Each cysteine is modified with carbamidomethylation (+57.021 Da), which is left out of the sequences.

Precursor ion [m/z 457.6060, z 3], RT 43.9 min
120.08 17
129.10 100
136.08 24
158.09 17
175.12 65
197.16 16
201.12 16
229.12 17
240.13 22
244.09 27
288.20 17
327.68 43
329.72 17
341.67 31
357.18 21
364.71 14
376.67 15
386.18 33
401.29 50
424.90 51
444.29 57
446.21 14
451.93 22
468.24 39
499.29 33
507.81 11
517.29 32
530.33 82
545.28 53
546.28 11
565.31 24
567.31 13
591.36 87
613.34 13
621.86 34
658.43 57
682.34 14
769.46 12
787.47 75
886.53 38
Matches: {"KLDQVEKELLR": 0.99}
Molecular formula: C60H107N17O19 | Calculated mass: 1369.7929 Da | Matched intensity: 52% | Cleavages seen: 9 of 10 | Species: Mus musculus | Measured neutral mass: 1369.796 Da
Fragment assignments:
120.08 17 ?
129.10 100 ?
136.08 24 ?
158.09 17 y1-17
175.12 65 y1
197.16 16 ?
201.12 16 internal LD-28
229.12 17 internal LD
240.13 22 ?
244.09 27 internal DQ
288.20 17 y2
327.68 43 ?
329.72 17 y5^2
341.67 31 ?
357.18 21 internal LDQ
364.71 14 ?
376.67 15 ?
386.18 33 ?
401.29 50 y3
424.90 51 ?
444.29 57 ?
446.21 14 ?
451.93 22 p-17^3
468.24 39 b4-17
499.29 33 y8-17^2
507.81 11 ?
517.29 32 ?
530.33 82 y4
545.28 53 ?
546.28 11 ?
565.31 24 y9^2
567.31 13 b5-17
591.36 87 ?
613.34 13 y10-17^2
621.86 34 y10^2
658.43 57 y5
682.34 14 ?
769.46 12 y6-18
787.47 75 y6
886.53 38 y7

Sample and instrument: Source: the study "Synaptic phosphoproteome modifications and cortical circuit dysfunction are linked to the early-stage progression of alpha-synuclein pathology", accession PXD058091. Origin (species): Mus musculus. Sample details: strain: C57; material: sensorimotor cortex homogenate; treatment: alpha-synuclein preformed fibrils; time: 3 months post-injection; extract: phosphopeptide enrichment (PolyMAC). Enzyme: trypsin. Mass spectrometer Orbitrap Fusion Lumos, fragmentation HCD.